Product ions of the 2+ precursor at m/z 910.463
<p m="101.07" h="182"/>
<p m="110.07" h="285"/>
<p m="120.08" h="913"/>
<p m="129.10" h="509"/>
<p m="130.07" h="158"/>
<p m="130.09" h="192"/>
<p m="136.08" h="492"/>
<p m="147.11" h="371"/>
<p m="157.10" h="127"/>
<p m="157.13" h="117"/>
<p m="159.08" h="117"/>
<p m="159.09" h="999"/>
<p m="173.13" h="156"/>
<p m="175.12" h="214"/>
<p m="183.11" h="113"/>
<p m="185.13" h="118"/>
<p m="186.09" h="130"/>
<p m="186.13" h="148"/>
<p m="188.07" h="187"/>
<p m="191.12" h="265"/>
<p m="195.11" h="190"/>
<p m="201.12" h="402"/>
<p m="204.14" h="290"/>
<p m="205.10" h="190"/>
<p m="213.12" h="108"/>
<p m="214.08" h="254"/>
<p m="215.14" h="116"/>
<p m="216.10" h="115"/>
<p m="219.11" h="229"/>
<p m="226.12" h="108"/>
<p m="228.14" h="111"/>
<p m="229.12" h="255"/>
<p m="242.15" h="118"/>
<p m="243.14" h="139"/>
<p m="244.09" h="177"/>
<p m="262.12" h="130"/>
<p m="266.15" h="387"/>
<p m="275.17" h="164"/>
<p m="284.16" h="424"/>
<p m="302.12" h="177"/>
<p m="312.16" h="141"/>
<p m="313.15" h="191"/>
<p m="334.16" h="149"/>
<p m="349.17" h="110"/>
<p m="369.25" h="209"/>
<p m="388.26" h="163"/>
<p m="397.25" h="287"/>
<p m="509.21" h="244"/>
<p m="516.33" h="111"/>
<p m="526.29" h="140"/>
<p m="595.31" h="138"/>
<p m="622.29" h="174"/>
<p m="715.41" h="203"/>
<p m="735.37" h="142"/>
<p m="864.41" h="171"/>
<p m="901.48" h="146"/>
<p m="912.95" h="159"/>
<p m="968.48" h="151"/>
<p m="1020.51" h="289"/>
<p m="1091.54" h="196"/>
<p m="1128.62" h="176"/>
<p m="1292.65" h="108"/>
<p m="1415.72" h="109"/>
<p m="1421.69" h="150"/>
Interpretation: AFWDATGGLWAQGALAGK [0.99]
Mods: none
Chemical formula: C85H122N22O23
Monoisotopic mass: 1818.9053 Da
Share of listed intensity explained: 39%
Cleavages seen: 9 of 17
Protein match: NAD(P)H quinone oxidoreductase PST3 (PST3, A0A1D8PT02)
Organism: Candida albicans
Peak annotations:
<p m="101.07" h="182"/> = Imm-Q
<p m="110.07" h="285"/> = ?
<p m="120.08" h="913"/> = Imm-F
<p m="129.10" h="509"/> = y1-H2O
<p m="130.07" h="158"/> = ?
<p m="130.09" h="192"/> = y1-NH3
<p m="136.08" h="492"/> = ?
<p m="147.11" h="371"/> = y1
<p m="157.10" h="127"/> = ?
<p m="157.13" h="117"/> = ?
<p m="159.08" h="117"/> = ?
<p m="159.09" h="999"/> = Imm-W
<p m="173.13" h="156"/> = ?
<p m="175.12" h="214"/> = ?
<p m="183.11" h="113"/> = ?
<p m="185.13" h="118"/> = ?
<p m="186.09" h="130"/> = ?
<p m="186.13" h="148"/> = y2-H2O
<p m="188.07" h="187"/> = ?
<p m="191.12" h="265"/> = a2
<p m="195.11" h="190"/> = ?
<p m="201.12" h="402"/> = ?
<p m="204.14" h="290"/> = y2
<p m="205.10" h="190"/> = ?
<p m="213.12" h="108"/> = ?
<p m="214.08" h="254"/> = ?
<p m="215.14" h="116"/> = ?
<p m="216.10" h="115"/> = internal-TGG
<p m="219.11" h="229"/> = b2
<p m="226.12" h="108"/> = ?
<p m="228.14" h="111"/> = internal-GGL
<p m="229.12" h="255"/> = ?
<p m="242.15" h="118"/> = internal-GAL
<p m="243.14" h="139"/> = ?
<p m="244.09" h="177"/> = ?
<p m="262.12" h="130"/> = ?
<p m="266.15" h="387"/> = ?
<p m="275.17" h="164"/> = y3
<p m="284.16" h="424"/> = ?
<p m="302.12" h="177"/> = ?
<p m="312.16" h="141"/> = ?
<p m="313.15" h="191"/> = ?
<p m="334.16" h="149"/> = ?
<p m="349.17" h="110"/> = ?
<p m="369.25" h="209"/> = ?
<p m="388.26" h="163"/> = y4
<p m="397.25" h="287"/> = ?
<p m="509.21" h="244"/> = ?
<p m="516.33" h="111"/> = ?
<p m="526.29" h="140"/> = ?
<p m="595.31" h="138"/> = ?
<p m="622.29" h="174"/> = ?
<p m="715.41" h="203"/> = y8
<p m="735.37" h="142"/> = ?
<p m="864.41" h="171"/> = ?
<p m="901.48" h="146"/> = y9
<p m="912.95" h="159"/> = ?
<p m="968.48" h="151"/> = ?
<p m="1020.51" h="289"/> = ?
<p m="1091.54" h="196"/> = ?
<p m="1128.62" h="176"/> = y12
<p m="1292.65" h="108"/> = ?
<p m="1415.72" h="109"/> = y15
<p m="1421.69" h="150"/> = ?

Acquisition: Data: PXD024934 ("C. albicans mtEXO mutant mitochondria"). The specimen is from Candida albicans. Recorded for this sample: material: isolated mitochondria; extract: FASP trypsin digest. The sample was digested using trypsin. Tandem mass spectra were obtained on LTQ Orbitrap Elite by means of HCD fragmentation.